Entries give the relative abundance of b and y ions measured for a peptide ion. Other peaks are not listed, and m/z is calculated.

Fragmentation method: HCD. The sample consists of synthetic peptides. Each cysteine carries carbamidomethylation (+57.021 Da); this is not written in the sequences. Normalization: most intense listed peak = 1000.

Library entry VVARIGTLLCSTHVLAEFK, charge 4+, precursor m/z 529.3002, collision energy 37
'147.1128','1000' (y1)
'199.1441','181' (b2)
'294.1812','937' (y2)
'422.2398','188' (y7^2)
'423.2238','130' (y3)
'472.7636','66' (y8^2)
'494.2609','206' (y4)
'503.2853','91' (b14^3)
'516.2797','57' (y9^2)
'596.2950','161' (y10^2)
'596.3879','81' (b6)
'607.3450','470' (y5)
'639.3522','329' (y17^3)
'652.8370','113' (y11^2)
'672.3751','221' (y18^3)
'697.4355','222' (b7)
'704.8901','254' (b13^2)
'706.4134','391' (y6)
'810.5196','122' (b8)
'843.4723','198' (y7)
'944.5200','151' (y8)
'1031.5520','230' (y9)
'1191.5826','135' (y10)

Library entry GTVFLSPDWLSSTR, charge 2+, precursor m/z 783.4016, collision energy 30
'159.0764','17' (b2)
'175.1190','26' (y1)
'258.1448','136' (b3)
'276.1666','8' (y2)
'363.1987','30' (y3)
'405.2133','122' (b4)
'450.2307','81' (y4)
'481.2405','78' (y8^2)
'518.2973','32' (b5)
'524.7565','57' (y9^2)
'563.3148','53' (y5)
'605.3293','31' (b6)
'749.3940','190' (y6)
'864.4210','55' (y7)
'961.4738','886' (y8)
'1048.5059','1000' (y9)
'1161.5898','363' (y10)
'1290.6365','6' (b12)
'1308.6583','174' (y11)

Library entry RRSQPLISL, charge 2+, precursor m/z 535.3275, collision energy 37
'132.1019','150' (y1)
'219.1339','399' (y2)
'264.6537','108' (b4^2)
'313.1801','229' (b5^2)
'313.2095','25' (b2)
'332.2180','27' (y3)
'369.7221','1000' (b6^2)
'400.2415','48' (b3)
'426.2641','456' (b7^2)
'469.7802','220' (b8^2)
'528.3001','75' (b4)
'542.3548','59' (y5)
'625.3528','37' (b5)
'738.4370','170' (b6)
'851.5210','44' (b7)

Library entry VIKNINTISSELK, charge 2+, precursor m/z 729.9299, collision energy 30
'147.1128','252' (y1)
'213.1598','106' (b2)
'260.1969','189' (y2)
'455.2976','171' (b4)
'563.3035','210' (y5)
'623.8537','1000' (y11^2)
'680.3958','135' (y12^2)
'777.4352','158' (y7)
'891.4782','395' (y8)
'1004.5623','228' (y9)
'1118.6052','736' (y10)
'1246.7002','252' (y11)

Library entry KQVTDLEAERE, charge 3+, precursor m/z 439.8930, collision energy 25
'148.0604','27' (y1)
'217.1057','2' (y3^2)
'229.1421','6' (b4^2)
'252.6243','92' (y4^2)
'257.1608','14' (b2)
'286.6556','18' (b5^2)
'304.1616','107' (y2)
'317.1456','15' (y5^2)
'343.1976','12' (b6^2)
'356.2292','74' (b3)
'373.6876','28' (y6^2)
'407.7189','14' (b7^2)
'433.2041','231' (y3)
'443.2375','3' (b8^2)
'457.2769','34' (b4)
'481.7249','2' (y8^2)
'504.2412','1000' (y4)
'572.3038','722' (b5)
'585.8093','8' (b10^2)
'633.2839','406' (y5)
'685.3879','333' (b6)
'746.3679','21' (y6)
'814.4305','62' (b7)
'861.3948','6' (y7)
'885.4677','3' (b8)

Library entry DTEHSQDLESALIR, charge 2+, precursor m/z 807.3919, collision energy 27
'175.1190','178' (y1)
'217.0819','28' (b2)
'288.2030','64' (y2)
'346.1245','5' (b3)
'401.2871','66' (y3)
'472.3242','53' (y4)
'483.1834','406' (b4)
'559.3562','214' (y5)
'570.2155','236' (b5)
'607.2520','15' (b11^2)
'634.8333','1000' (y11^2)
'663.7941','5' (b12^2)
'688.3988','162' (y6)
'698.2740','106' (b6)
'699.3546','214' (y12^2)
'749.8784','342' (y13^2)
'801.4828','326' (y7)
'813.3010','229' (b7)
'916.5098','255' (y8)
'926.3850','79' (b8)
'1044.5684','257' (y9)
'1055.4276','90' (b9)
'1131.6005','698' (y10)
'1142.4596','20' (b10)
'1213.4967','30' (b11)
'1268.6593','69' (y11)
'1326.5808','45' (b12)
'1397.7019','9' (y12)
'1439.6649','40' (b13)

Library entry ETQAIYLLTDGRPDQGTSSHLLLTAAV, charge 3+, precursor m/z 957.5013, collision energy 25
'118.0863','57' (y1)
'189.1234','194' (y2)
'359.1561','136' (b3)
'430.1932','425' (b4)
'474.2922','47' (y5)
'543.2773','258' (b5)
'706.3406','172' (b6)
'755.3990','51' (y15^2)
'819.4247','172' (b7)
'861.9603','184' (y17^2)
'919.4738','135' (y18^2)
'932.5088','66' (b8)
'969.9976','379' (y19^2)
'1026.5397','505' (y20^2)
'1083.0817','456' (y21^2)
'1142.5638','79' (b21^2)
'1164.6133','1000' (y22^2)
'1199.1058','73' (b22^2)
'1221.1554','300' (y23^2)
'1255.6479','144' (b23^2)
'1256.6740','284' (y24^2)
'1306.1718','60' (b24^2)
'1320.7032','64' (y25^2)
'1341.6903','100' (b25^2)
'1361.7059','56' (b12)
'1377.2089','101' (b26^2)
'1509.7908','73' (y15)
'1573.7856','53' (b14)

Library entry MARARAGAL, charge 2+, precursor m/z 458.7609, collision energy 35
'132.1019','1000' (y1)
'203.0849','280' (b2)
'203.1390','276' (y2)
'293.6657','529' (b5^2)
'393.2136','213' (b8^2)
'558.3358','919' (y6)

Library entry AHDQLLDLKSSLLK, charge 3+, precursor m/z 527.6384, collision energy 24
'147.1128','182' (y1)
'209.1033','434' (b2)
'260.1969','36' (y2)
'324.1302','71' (b3)
'338.2236','69' (y6^2)
'394.7657','1000' (y7^2)
'397.1956','8' (b7^2)
'452.1888','75' (b4)
'452.2791','72' (y8^2)
'460.3130','12' (y4)
'508.8211','41' (y9^2)
'547.3450','279' (y5)
'561.3011','11' (b10^2)
'565.2729','214' (b5)
'565.3632','31' (y10^2)
'604.8171','26' (b11^2)
'629.3925','110' (y11^2)
'661.3591','84' (b12^2)
'675.4399','122' (y6)
'678.3569','125' (b6)
'686.9059','962' (y12^2)
'717.9012','67' (b13^2)
'755.4354','41' (y13^2)
'788.5240','54' (y7)
'793.3839','586' (b7)
'903.5510','135' (y8)
'906.4680','121' (b8)
'1016.6350','35' (y9)
'1129.7191','8' (y10)

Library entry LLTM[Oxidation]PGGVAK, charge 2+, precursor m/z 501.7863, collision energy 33
'147.1128','85' (y1)
'218.1499','71' (y2)
'227.1754','165' (b2)
'264.6606','16' (y6^2)
'317.2183','18' (y3)
'328.2231','59' (b3)
'338.1783','31' (y7^2)
'374.2398','43' (y4)
'388.7022','53' (y8^2)
'431.2613','46' (y5)
'445.2442','16' (y9^2)
'475.2585','10' (b4)
'528.3140','1000' (y6)
'629.3327','3' (b6)
'675.3494','120' (y7)
'776.3971','324' (y8)
'856.4597','5' (b9)
'889.4811','51' (y9)

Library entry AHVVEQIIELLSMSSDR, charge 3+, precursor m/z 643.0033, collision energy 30
'175.1190','182' (y1)
'209.1033','45' (b2)
'308.1717','111' (b3)
'332.6743','52' (b6^2)
'377.1779','136' (y3)
'389.2163','178' (b7^2)
'407.2401','40' (b4)
'445.7584','126' (b8^2)
'464.2100','257' (y4)
'510.2797','177' (b9^2)
'536.2827','55' (b5)
'566.8217','45' (b10^2)
'595.2504','383' (y5)
'664.3413','412' (b6)
'682.2825','1000' (y6)
'777.4254','693' (b7)
'795.3665','543' (y7)
'890.5094','190' (b8)
'908.4506','198' (y8)
'1019.5520','469' (b9)
'1037.4932','344' (y9)
'1132.6361','138' (b10)

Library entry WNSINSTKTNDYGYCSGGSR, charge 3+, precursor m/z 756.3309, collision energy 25
'301.1295','234' (b2)
'388.1616','113' (b3)
'463.2259','137' (y5)
'623.2566','181' (y6)
'631.2940','106' (b11^2)
'783.3361','66' (y14^2)
'786.3199','128' (y7)
'822.8681','81' (b14^2)
'826.8521','145' (y15^2)
'843.3414','377' (y8)
'883.8735','629' (y16^2)
'940.4156','241' (y17^2)
'983.9316','1000' (y18^2)
'1040.9531','277' (y19^2)
'1235.4746','68' (y11)